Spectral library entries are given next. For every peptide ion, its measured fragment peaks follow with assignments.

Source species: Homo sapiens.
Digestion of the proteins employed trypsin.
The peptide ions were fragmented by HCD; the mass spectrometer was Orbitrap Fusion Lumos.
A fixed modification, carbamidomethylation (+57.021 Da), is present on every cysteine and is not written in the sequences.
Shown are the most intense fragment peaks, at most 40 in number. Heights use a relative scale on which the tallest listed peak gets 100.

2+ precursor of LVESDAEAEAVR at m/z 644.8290
100.998  1
110.072  2
117.980  2
120.082  2
129.103  10
130.087  2
134.107  2
136.077  7
147.114  6
159.115  2
175.121  12 <y1>
185.166  72 <a2>
201.090  2 <internal AE>
201.125  8
213.162  29 <b2>
215.140  5
217.084  3 <internal ES>
243.138  2
254.151  2
262.091  2
274.191  3 <y2>
314.099  4
340.134  2
342.206  4 <b3>
345.229  9 <y3>
357.139  3
385.137  4
474.272  8 <y4>
545.310  25 <y5>
674.355  24 <y6>
745.390  33 <y7>
860.418  23 <y8>
947.450  59 <y9>
1047.539  3
1052.497  4
1058.479  22 <y10-H2O>
1076.493  100 <y10>
1175.561  10 <y11>
Confidence in the match: 0.99

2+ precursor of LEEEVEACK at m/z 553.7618
106.277  9
110.072  10
119.083  13
129.103  20 <y1-H2O>
136.076  14
147.113  26 <y1>
168.859  10
178.320  18
187.145  13
215.141  100 <a2>
230.115  30
241.084  16
243.135  54 <b2>
307.144  28 <y2>
318.515  12
378.183  37 <y3>
489.213  15 <y4-H2O>
507.228  34 <y4>
517.312  14
593.283  16
606.298  39 <y5>
693.357  17
735.341  38 <y6>
763.379  34
779.354  23
846.379  18 <y7-H2O>
864.383  93 <y7>
876.468  28
877.460  61
882.507  22
892.428  18
975.437  16
993.434  34 <y8>
Confidence in the match: 0.99

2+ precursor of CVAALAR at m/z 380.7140
110.072  14
129.103  12
130.087  8
133.044  16 <a1>
136.076  10
147.113  9
155.083  19
157.135  72
158.093  8 <y1-NH3>
161.038  6
173.094  22
175.121  56 <y1>
183.077  9
185.093  9
185.129  16
187.091  10
201.088  8
215.087  17
215.140  10
229.130  12 <y2-NH3>
232.113  84 <a2>
256.166  7 <internal AAL>
260.108  7 <b2>
267.109  7
288.205  23
328.181  7
349.156  7
359.243  8 <y3>
360.694  10
378.705  9
408.239  10
425.265  54
430.282  19 <y4>
484.294  8 <y5-NH3>
501.319  100 <y5>
536.295  9
554.308  41
600.392  9 <y6>
655.357  48
756.410  25
Confidence in the match: 0.99

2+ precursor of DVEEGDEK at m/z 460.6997
109.736  3
120.081  4
127.087  5
129.102  16 <y1-H2O>
130.087  4 <y1-NH3>
136.077  6
147.114  14 <y1>
149.765  5
149.788  8
164.908  6
164.922  47
178.321  5
187.094  5
187.110  60 <a2>
201.125  11
207.173  4
215.104  9 <b2>
241.082  7
258.146  15 <y2-H2O>
266.870  5
276.156  14 <y2>
282.891  44
284.871  8
287.577  4
300.907  11
362.858  100
380.868  10
413.133  5
448.208  15 <y4>
478.967  13
577.247  8 <y5>
688.287  12 <y6-H2O>
692.292  12
705.349  6
706.297  27 <y6>
821.341  17
Confidence in the match: 0.99